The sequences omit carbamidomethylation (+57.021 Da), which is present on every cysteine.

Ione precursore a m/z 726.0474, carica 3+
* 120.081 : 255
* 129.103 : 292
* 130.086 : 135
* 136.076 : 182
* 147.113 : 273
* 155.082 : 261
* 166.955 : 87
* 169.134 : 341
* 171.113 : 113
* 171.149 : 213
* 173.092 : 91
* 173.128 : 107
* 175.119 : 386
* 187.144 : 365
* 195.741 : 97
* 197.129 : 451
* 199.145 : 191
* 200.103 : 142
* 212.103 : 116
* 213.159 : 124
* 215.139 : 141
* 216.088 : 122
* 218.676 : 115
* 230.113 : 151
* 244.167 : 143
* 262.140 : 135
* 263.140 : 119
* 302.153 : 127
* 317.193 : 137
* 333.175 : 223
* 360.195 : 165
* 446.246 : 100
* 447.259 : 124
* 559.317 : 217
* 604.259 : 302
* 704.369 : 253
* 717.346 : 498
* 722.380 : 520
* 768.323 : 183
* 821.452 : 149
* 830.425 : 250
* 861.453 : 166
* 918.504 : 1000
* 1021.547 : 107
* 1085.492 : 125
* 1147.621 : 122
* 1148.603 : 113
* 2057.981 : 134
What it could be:
1. SNHHGALIQAGATPVYLEAAR, very strong
Modifications: none | Mass error: +0.9 ppm | Matched intensity: 44% | Protein: ornithine decarboxylase (speF, B4EUP2) | Protein positions: 226-246 | Organism: Proteus mirabilis | Measured neutral mass: 2175.120 Da
Peaks accounted for:
| m/z | ion |
|---|---|
| 136.08 | immonium Y |
| 175.12 | y1 |
| 200.10 | int. AGA |
| 212.10 | int. GAT-18 |
| 230.11 | int. GAT |
| 317.19 | y3 |
| 559.32 | y5 |
| 604.26 | b6 |
| 704.37 | y6-18 |
| 717.35 | b7 |
| 722.38 | y6 |
| 821.45 | y7 |
| 830.43 | b8 |
| 918.50 | y8 |
| 1147.62 | y11 |

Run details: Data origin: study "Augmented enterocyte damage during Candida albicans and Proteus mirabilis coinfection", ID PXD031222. Species listed for the study: Candida albicans and Proteus mirabilis HI4320. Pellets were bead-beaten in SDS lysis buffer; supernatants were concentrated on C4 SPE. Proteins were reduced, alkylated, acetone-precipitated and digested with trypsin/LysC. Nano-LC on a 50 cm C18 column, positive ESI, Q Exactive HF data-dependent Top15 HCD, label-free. Experimental condition: strain: HI4320; medium: KBM cell culture medium; treatment: none (unconditioned medium); time: 5 h. Proteolysis was carried out with trypsin. MS instrument: Q Exactive HF.